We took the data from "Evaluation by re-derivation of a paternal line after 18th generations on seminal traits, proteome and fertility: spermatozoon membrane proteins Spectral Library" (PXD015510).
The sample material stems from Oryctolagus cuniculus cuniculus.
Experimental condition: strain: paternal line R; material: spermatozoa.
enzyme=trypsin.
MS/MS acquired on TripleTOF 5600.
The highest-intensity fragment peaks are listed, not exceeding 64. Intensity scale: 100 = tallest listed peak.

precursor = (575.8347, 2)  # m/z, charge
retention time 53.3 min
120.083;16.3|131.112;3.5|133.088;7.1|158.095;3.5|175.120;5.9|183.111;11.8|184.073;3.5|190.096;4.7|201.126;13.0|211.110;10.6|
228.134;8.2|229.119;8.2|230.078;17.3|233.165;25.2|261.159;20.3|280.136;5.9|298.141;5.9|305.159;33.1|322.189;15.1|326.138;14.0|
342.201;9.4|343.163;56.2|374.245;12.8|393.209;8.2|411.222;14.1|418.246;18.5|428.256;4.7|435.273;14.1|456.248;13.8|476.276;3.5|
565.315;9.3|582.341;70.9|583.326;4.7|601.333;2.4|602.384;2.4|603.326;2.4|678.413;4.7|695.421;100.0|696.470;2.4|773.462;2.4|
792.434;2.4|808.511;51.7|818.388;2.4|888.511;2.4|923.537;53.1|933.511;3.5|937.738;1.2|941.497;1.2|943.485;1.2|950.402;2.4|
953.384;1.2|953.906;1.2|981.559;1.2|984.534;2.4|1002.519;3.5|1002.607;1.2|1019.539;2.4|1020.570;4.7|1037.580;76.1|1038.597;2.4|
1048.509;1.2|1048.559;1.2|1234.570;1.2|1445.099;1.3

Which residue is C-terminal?
Arginine, written R.

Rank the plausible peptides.
INDILFLFR [99%]

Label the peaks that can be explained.
120.083 is imm(F) | 158.095 is y1-NH3 | 175.120 is y1 | 201.126 is internal DI-CO | 211.110 is b2-NH3 | 228.134 is b2 | 229.119 is internal DI | 230.078 is internal ND | 233.165 is internal LF-CO | 261.159 is internal LF | 305.159 is y2-NH3 | 322.189 is y2 | 326.138 is b3-NH3 | 342.201 is internal DIL | 343.163 is b3 | 374.245 is internal ILF | 418.246 is y3-NH3 | 435.273 is y3 | 456.248 is b4 | 565.315 is y4-NH3 | 582.341 is y4 | 695.421 is y5 | 808.511 is y6 | 923.537 is y7 | 1037.580 is y8

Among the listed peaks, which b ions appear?
b2, b3 and b4.

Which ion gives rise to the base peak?
m/z 695.421 is assigned as y5, that is, the last 5 residues (LFLFR), charge 1+.

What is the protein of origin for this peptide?
WD repeat domain 64 (LOC100345702, G1STN0), residues 713 to 721; number of other genes with the same peptide: 1.

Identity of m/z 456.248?
The peak at m/z 456.248 belongs to b4, i.e. the first 4 residues (INDI), charge 1+.